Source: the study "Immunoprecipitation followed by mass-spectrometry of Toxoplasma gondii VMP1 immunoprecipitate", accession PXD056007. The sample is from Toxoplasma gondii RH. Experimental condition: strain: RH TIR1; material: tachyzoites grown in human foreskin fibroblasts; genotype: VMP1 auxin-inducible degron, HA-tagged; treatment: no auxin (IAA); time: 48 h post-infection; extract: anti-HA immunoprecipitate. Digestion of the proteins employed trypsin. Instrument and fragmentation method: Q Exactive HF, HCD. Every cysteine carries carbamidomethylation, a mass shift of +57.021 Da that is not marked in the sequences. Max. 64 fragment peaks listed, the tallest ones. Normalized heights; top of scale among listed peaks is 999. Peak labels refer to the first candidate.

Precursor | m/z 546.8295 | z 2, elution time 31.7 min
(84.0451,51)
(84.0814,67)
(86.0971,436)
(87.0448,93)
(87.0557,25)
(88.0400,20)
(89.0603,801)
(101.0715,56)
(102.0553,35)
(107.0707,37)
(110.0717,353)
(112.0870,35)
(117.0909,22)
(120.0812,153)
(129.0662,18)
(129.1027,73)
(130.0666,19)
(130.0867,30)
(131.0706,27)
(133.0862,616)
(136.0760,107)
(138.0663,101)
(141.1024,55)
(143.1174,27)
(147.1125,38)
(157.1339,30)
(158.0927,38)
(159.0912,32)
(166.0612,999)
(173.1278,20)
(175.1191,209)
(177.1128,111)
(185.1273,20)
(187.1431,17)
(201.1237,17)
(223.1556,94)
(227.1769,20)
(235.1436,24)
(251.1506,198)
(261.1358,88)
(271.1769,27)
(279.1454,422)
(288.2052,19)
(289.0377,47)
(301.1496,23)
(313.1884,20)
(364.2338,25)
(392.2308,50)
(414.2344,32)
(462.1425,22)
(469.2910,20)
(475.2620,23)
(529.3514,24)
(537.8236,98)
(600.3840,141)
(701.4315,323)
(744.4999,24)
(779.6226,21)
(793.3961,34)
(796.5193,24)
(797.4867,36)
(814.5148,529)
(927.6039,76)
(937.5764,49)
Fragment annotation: 84.0451: Q-NH3 immonium; 86.0971: L/I immonium; 101.0715: Q immonium; 110.0717: H immonium; 112.0870: R-NH3 immonium; 138.0663: a1; 158.0927: y1-NH3; 166.0612: b1; 175.1191: y1; 227.1769: int(IL); 251.1506: a2; 261.1358: b2-H2O; 271.1769: y2-NH3; 279.1454: b2; 288.2052: y2; 301.1496: int(TAQ); 313.1884: int(AQL); 364.2338: a3; 392.2308: b3; 414.2344: int(LTAQ); 475.2620: b4-H2O; 529.3514: y4; 537.8236: precursor-H2O(2+); 600.3840: y5; 701.4315: y6; 797.4867: y7-NH3; 814.5148: y7; 927.6039: y8
What it could be:
1. [Formyl]-HILTAQLIR, tentative, 45%
2. [Formyl]-HLLTAQLIR, tentative, 45%
Measured neutral mass: 1091.644 Da